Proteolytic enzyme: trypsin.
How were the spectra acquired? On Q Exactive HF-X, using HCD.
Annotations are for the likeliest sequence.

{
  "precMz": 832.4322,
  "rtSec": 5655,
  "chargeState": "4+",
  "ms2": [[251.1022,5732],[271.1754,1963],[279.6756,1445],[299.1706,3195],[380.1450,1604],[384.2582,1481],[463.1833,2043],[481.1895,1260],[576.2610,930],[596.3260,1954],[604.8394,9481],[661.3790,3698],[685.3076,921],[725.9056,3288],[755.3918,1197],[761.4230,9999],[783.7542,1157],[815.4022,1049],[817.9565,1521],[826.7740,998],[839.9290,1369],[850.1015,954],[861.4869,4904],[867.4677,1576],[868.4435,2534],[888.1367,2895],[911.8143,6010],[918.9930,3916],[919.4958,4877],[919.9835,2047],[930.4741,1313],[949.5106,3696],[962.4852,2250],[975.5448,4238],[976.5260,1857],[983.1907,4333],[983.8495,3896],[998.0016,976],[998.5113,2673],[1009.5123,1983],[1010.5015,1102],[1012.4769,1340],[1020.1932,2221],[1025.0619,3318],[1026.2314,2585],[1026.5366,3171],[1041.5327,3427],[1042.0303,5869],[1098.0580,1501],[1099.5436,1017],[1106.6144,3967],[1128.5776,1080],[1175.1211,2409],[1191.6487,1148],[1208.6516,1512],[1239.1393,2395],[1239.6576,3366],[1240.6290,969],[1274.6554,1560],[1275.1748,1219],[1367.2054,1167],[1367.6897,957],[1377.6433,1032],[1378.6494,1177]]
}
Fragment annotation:
ion	m/z
y4²⁺	279.6756
y10	1208.6516
y10²⁺	604.8394
y11²⁺	661.3790
y12²⁺	725.9056
y13²⁺	761.4230
y14²⁺	817.9565
y15²⁺	861.4869
y16²⁺	918.9930
y17²⁺	975.5448
y18²⁺	1025.0619
y19²⁺	1106.6144
y20²⁺	1175.1211
y20³⁺	783.7542
y22²⁺	1239.1393
y23²⁺	1274.6554
y24³⁺	888.1367
y25²⁺	1367.2054
y25³⁺	911.8143
y26³⁺	949.5106
y27³⁺	983.1907
b2	251.1022
b3	380.1450
b4	481.1895
b13	1377.6433
y10-NH3	1191.6487
y10-NH3²⁺	596.3260
b4-H2O	463.1833
b5-H2O	576.2610
b21-H2O²⁺	1099.5436
internal LAN	299.1706
y16²⁺+i	919.4958
b13+i	1378.6494
Match: SYETLANAGAHYVIDSIAELPPVIEDINRR (0.99)
Modified residues: none
Elemental formula: C147H232N40O48
Matched intensity: 63%
Backbone bonds with an ion: 19 of 29
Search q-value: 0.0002
Order taken from the database: S1-Y2, G9-A10, P21-D26, I27-R30